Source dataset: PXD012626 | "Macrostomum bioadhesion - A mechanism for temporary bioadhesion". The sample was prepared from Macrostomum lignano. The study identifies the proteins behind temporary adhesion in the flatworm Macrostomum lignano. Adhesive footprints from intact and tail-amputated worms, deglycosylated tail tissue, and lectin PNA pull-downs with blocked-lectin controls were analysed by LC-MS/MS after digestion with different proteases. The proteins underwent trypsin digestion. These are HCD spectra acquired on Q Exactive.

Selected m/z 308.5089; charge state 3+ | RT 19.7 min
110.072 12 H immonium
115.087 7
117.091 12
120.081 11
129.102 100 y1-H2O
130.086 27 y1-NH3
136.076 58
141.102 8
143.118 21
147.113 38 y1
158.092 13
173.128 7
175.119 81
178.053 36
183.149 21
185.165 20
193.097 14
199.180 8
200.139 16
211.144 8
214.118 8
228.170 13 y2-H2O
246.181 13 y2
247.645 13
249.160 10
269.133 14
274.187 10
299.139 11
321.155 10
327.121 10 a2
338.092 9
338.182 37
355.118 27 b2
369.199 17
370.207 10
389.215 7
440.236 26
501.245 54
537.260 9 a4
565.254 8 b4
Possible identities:
#1 C[Carbamidomethyl]H[Carbamidomethyl]PILVK (confidence 0.55)
#2 [Carbamidomethyl]-C[Carbamidomethyl]HPILVK (confidence 0.20)
The doubt is over which residue is modified.